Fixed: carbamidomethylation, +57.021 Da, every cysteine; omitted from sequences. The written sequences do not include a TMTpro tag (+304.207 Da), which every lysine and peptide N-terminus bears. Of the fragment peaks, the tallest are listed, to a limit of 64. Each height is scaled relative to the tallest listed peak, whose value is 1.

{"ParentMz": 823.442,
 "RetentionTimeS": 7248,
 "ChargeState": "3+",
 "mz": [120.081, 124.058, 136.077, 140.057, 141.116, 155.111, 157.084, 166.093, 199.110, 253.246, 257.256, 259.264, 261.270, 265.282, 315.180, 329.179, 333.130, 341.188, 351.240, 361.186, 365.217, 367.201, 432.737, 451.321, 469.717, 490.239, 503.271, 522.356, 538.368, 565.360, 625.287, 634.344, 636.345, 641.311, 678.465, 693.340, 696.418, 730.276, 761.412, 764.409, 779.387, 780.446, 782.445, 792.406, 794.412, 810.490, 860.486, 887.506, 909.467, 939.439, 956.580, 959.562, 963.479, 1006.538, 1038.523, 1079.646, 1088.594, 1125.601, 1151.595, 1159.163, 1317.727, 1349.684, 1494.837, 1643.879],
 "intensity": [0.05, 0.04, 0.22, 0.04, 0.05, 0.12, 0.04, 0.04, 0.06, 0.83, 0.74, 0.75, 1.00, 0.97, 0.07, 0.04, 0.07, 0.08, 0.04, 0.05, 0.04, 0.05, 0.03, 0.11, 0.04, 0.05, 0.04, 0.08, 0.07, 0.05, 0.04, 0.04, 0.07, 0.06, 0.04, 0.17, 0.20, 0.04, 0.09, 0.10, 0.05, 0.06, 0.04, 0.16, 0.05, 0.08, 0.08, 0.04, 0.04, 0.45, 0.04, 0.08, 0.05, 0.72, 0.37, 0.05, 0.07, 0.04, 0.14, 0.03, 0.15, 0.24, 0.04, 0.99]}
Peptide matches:
- EGDSVM(ox)VLPTIPEEEAK (0.99)
Formula: C95[13C]14H180N20[15N]4O37S; Calculated mass: 2467.3013 Da; Intensity explained: 26%; Observed mass: 2467.304 Da
Matched peaks: 451.321: y1; 522.356: y2; 693.340: b4; 764.409: a5; 780.446: y4; 792.406: b5; 939.439: b6; 1006.538: y6; 1038.523: b7; 1151.595: b8; 1317.727: y9; 1349.684: b10

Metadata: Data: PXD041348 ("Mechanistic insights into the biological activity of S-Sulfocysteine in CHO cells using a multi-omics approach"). The sample was taken from Cricetulus griseus. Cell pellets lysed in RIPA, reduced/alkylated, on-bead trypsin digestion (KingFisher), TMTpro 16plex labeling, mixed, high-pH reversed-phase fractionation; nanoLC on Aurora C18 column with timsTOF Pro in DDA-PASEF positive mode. Conditions of this sample: run type: fraction series; strain: CHO-K1 GS; material: cells; extract: tryptic peptides, high pH reversed-phase fraction; fraction: fraction 2. Digestion of the proteins employed trypsin. MS used: timsTOF Pro.